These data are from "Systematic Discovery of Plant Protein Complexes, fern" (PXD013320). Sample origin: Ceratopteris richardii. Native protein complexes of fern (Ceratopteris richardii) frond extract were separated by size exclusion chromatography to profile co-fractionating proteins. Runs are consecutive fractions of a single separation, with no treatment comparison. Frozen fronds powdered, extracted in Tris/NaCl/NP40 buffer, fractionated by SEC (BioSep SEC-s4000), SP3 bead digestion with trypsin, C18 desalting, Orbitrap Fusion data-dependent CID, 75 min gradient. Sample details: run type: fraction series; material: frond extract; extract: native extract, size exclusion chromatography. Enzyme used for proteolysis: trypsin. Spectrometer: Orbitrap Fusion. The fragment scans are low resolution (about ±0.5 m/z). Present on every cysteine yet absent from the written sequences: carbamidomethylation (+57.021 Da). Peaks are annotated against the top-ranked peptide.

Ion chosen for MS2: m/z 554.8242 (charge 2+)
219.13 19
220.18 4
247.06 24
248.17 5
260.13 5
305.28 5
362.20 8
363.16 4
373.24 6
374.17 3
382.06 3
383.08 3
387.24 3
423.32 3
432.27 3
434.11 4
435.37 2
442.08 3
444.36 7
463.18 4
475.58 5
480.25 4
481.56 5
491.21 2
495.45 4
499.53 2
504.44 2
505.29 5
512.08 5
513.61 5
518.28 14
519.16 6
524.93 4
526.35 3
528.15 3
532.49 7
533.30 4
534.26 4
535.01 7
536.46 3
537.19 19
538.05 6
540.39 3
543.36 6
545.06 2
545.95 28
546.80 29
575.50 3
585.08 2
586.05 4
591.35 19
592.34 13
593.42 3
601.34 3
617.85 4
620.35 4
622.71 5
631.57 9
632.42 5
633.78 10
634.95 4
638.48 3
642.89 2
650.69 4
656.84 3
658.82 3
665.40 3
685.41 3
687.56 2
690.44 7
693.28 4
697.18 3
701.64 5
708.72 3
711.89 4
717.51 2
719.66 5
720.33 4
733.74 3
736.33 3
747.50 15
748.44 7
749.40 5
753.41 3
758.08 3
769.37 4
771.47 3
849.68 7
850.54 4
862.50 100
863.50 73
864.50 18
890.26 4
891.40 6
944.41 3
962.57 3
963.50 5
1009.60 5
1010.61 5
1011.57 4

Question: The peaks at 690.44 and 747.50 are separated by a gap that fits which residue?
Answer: The separation is 57.06, consistent with glycine (G) at residue mass 57.02.

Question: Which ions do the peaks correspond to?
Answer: 260.13 (y2 +LK) | 373.24 (y3 +L) | 444.36 (y4 +A) | 591.35 (y5 +F) | 690.44 (y6 +V) | 747.50 (y7 +G) | 862.50 (y8 +D) | 1009.60 (y9 +F) | 247.06 (b2 +VF) | 362.20 (b3 +D) | 518.28 (b5 +GV) | 665.40 (b6 +F) | 736.33 (b7 +A) | 962.57 (b9 +LL) | 219.13 (a2) | 545.95 (p-18(2+)) | 546.80 (p-17(2+)) | 519.16 (b5+i) | 748.44 (y7+i)

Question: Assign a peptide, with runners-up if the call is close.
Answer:
* VFDGVFALLK (prob. 99%)

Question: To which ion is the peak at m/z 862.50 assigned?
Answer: For m/z 862.50, the assignment is y8: the last 8 residues (DGVFALLK), charge 1+.

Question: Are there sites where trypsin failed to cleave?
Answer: Zero missed sites.

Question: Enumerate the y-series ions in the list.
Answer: y2, y3, y4, y5, y6, y7, y8 and y9.

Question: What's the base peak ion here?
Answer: The signal at m/z 862.50 corresponds to y8, namely the last 8 residues (DGVFALLK), charge 1+.